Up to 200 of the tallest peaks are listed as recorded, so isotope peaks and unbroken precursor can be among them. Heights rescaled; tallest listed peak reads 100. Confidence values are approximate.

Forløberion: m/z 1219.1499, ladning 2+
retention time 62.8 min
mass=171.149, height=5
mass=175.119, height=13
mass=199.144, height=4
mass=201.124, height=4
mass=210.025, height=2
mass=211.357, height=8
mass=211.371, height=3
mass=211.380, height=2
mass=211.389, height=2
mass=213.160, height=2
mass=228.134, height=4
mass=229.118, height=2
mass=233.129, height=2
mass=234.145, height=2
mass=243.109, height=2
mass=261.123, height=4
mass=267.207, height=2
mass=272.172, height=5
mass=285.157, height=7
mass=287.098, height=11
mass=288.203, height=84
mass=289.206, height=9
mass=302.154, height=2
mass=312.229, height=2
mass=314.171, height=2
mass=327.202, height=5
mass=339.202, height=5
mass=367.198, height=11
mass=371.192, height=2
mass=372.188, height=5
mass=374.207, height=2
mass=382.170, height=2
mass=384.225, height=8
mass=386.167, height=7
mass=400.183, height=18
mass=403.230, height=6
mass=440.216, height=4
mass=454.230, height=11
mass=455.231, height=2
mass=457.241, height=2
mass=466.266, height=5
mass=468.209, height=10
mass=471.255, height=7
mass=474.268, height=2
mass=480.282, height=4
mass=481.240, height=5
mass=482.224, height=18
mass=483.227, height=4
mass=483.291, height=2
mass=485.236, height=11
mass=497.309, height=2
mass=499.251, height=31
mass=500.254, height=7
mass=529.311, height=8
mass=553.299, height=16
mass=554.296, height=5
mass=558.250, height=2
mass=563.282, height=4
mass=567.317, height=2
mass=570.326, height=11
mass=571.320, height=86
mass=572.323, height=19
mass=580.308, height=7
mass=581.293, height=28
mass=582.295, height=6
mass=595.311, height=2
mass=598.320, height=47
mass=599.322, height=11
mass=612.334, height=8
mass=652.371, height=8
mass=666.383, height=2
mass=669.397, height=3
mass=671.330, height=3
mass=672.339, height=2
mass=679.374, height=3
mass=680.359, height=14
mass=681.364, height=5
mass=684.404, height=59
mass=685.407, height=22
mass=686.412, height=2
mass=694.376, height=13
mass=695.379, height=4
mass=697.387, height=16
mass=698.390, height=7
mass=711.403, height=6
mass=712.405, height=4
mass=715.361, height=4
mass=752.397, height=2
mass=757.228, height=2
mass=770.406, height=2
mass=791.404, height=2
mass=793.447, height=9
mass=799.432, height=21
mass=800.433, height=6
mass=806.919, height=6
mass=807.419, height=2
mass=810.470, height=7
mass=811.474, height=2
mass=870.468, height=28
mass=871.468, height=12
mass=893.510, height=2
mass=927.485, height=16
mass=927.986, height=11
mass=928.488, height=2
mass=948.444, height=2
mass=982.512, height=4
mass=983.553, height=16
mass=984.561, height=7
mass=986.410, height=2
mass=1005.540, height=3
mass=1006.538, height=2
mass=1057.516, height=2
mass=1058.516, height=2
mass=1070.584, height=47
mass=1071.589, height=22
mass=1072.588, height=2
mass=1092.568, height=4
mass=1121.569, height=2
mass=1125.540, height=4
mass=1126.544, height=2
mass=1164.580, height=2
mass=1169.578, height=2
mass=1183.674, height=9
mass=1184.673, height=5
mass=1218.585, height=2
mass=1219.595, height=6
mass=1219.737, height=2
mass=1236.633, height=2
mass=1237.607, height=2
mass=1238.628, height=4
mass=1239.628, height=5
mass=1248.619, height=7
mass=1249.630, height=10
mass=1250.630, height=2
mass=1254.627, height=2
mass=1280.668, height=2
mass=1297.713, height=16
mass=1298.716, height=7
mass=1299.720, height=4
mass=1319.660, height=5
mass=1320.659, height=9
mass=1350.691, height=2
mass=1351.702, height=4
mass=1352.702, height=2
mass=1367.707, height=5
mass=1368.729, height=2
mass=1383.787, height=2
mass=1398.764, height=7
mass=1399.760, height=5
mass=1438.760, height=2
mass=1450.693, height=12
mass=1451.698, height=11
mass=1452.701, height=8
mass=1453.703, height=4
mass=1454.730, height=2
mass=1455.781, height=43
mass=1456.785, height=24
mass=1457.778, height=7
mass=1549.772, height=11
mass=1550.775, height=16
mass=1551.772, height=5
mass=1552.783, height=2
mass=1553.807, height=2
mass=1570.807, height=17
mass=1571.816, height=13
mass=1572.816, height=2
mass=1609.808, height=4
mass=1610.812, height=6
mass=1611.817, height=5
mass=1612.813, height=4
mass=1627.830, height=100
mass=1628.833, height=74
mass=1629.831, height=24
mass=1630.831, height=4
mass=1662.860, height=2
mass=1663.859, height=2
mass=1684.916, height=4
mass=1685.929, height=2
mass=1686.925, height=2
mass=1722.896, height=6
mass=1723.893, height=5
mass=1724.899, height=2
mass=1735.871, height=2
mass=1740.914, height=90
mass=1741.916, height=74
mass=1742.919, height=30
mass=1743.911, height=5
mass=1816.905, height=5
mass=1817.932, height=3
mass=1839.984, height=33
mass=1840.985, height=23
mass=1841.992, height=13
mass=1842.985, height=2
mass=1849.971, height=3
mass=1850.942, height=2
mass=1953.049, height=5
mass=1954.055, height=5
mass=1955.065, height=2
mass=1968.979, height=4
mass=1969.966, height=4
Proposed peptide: VVDGNLVLGDGTNISLADLPADIR
Chance of being right: 99%
Formula: C105H177N29O37 | Mass error: -0.3 ppm | Bond coverage: 22 of 23 | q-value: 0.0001 | Precursor neutral mass: 2436.285 Da | Order not shown by the fragments: none
Assignments: 175.119 y1 +R, 288.203 y2 +I, 403.230 y3 +D, 474.268 y4 +A, 571.320 y5 +P, 684.404 y6 +L, 799.432 y7 +D, 870.468 y8 +A, 983.553 y9 +L, 1070.584 y10 +S, 1183.674 y11 +I, 1297.713 y12 +N, 1398.764 y13 +T, 1455.781 y14 +G, 1570.807 y15 +D, 1627.830 y16 +G, 1740.914 y17 +L, 1839.984 y18 +V, 1953.049 y19 +L, 199.144 b2 +VV, 314.171 b3 +D, 371.192 b4 +G, 485.236 b5 +N, 598.320 b6 +L, 697.387 b7 +V, 810.470 b8 +L, 982.512 b10 +GD, 1254.627 b13 +GTN, 1367.707 b14 +I, 457.241 y4-NH3, 554.296 y5-NH3, 1438.760 y14-NH3, 1609.808 y16-H2O, 1610.812 y16-NH3, 1722.896 y17-H2O, 468.209 b5-NH3, 580.308 b6-H2O, 581.293 b6-NH3, 679.374 b7-H2O, 680.359 b7-NH3, 793.447 b8-NH3, 1236.633 b13-H2O, 1237.607 b13-NH3, 1350.691 b14-NH3, 171.149 a2, 570.326 a6, 669.397 a7, 201.124 IS internal, 213.160 LV internal, 228.134 NL internal, 229.118 DL internal, 285.157 GNL internal, 287.098 DGN internal, 327.202 NLV internal, 384.225 GNLV internal, 386.167 VDGN internal, 400.183 DGNL internal, 289.206 y2 13C, 572.323 y5 13C, 582.295 b6-NH3 13C, 599.322 b6 13C, 681.364 b7-NH3 13C, 685.407 y6 13C, 686.412 y6 13C2, 698.390 b7 13C, 800.433 y7 13C, 811.474 b8 13C, 871.468 y8 13C, 984.561 y9 13C, 1071.589 y10 13C, 1072.588 y10 13C2, 1184.673 y11 13C, 1298.716 y12 13C, 1299.720 y12 13C2, 1399.760 y13 13C, 1456.785 y14 13C, 1457.778 y14 13C2, 1571.816 y15 13C, 1572.816 y15 13C2, 1611.817 y16-NH3 13C, 1612.813 y16-NH3 13C2, 1628.833 y16 13C, 1629.831 y16 13C2, 1630.831 y16 13C3, 1723.893 y17-H2O 13C, 1724.899 y17-H2O 13C2, 1741.916 y17 13C, 1742.919 y17 13C2, 1743.911 y17 13C3, 1840.985 y18 13C, 1841.992 y18 13C2, 1842.985 y18 13C3, 1954.055 y19 13C, 1955.065 y19 13C2

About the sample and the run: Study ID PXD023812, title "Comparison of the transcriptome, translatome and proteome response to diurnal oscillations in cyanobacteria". The biological material was derived from Synechocystis sp. PCC 6803 substr. GT-I. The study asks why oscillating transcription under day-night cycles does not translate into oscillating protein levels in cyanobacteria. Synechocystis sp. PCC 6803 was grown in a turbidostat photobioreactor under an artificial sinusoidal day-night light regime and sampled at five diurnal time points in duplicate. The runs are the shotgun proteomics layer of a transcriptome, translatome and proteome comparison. Sample conditions: strain: PCC 6803 substrain GT-I; material: cells; medium: BG-11; setting: turbidostat photobioreactor, artificial day-night light regime, 7% CO2. enzyme=trypsin. The instrument in this experiment was Q Exactive HF; ions were fragmented by HCD.